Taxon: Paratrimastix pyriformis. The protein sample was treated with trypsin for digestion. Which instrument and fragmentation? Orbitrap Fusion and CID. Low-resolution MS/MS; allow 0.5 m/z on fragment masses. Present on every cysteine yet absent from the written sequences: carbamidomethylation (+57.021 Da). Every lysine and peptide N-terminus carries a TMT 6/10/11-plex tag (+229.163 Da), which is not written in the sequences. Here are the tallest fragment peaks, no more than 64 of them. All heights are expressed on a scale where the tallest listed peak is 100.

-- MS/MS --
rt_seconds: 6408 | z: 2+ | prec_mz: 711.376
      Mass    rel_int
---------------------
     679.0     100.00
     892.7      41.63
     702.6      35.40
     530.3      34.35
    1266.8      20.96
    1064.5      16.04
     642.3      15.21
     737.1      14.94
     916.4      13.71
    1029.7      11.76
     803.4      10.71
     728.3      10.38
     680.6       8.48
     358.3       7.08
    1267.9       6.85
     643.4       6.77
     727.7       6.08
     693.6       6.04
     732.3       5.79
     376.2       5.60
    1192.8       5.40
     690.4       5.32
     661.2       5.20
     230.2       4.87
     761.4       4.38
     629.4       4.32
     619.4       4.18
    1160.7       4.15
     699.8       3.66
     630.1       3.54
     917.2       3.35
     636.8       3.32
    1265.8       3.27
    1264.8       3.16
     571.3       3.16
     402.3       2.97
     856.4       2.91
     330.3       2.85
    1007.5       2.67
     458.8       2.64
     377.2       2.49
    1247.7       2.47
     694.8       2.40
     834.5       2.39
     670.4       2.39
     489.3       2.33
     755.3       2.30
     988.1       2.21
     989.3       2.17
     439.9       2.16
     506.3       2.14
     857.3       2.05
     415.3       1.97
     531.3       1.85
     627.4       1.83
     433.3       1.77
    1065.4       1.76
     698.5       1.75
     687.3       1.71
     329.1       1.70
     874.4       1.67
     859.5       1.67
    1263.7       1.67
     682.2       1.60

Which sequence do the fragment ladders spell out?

The precursor ion (m/z 711.376, charge 2+) has a neutral mass of 1420.737 Da.

The y-ion series, read from the C-terminus, with a start of 19.018 (water plus a proton):
y(n) 506.3: +487.3 = residues left unassigned
y(n) 619.4: +113.1 = L/I
y(n) 690.4: +71.0 = A
y(n) 761.4: +71.0 = A
y(n) 892.7: +131.3 = M
y(n) 1007.5: +114.8 = D
y(n) 1064.5: +57.0 = G
Final y -> MH+: 357.2 = Q with the terminal +229.16

b ladder (N-terminus first), start = proton (1.007):
b1 358.3: +357.3 = Q with the terminal +229.16
b3 530.3: +172.0 = a gap, perhaps A + T, or D + G
b4 661.2: +130.9 = M
b5 732.3: +71.1 = A
b6 803.4: +71.1 = A
b7 916.4: +113.0 = L/I
b8 1029.7: +113.3 = L/I
b9 1160.7: +131.0 = M
b10 1247.7: +87.0 = S
The gap from the last b ion to the whole peptide (MH+, less water) is 156.0, which corresponds to R

Assigned peptide QGDMAALLMSR, theoretical mass 1420.737 Da. The masses do not tell L from I, so that choice is not read from the ladders.

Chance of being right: 0.99
Explained peaks:
* 330.3 = a1
* 358.3 = b1
* 376.2 = y3-NH3
* 489.3 = y4-NH3
* 506.3 = y4
* 530.3 = b3
* 531.3 = b3 M+1
* 619.4 = y5
* 661.2 = b4
* 690.4 = y6
* 702.6 = precursor-H2O 2+
* 732.3 = b5
* 761.4 = y7
* 803.4 = b6
* 892.7 = y8
* 916.4 = b7
* 917.2 = b7 M+1
* 1007.5 = y9
* 1029.7 = b8
* 1064.5 = y10
* 1065.4 = y10 M+1
* 1160.7 = b9
* 1247.7 = b10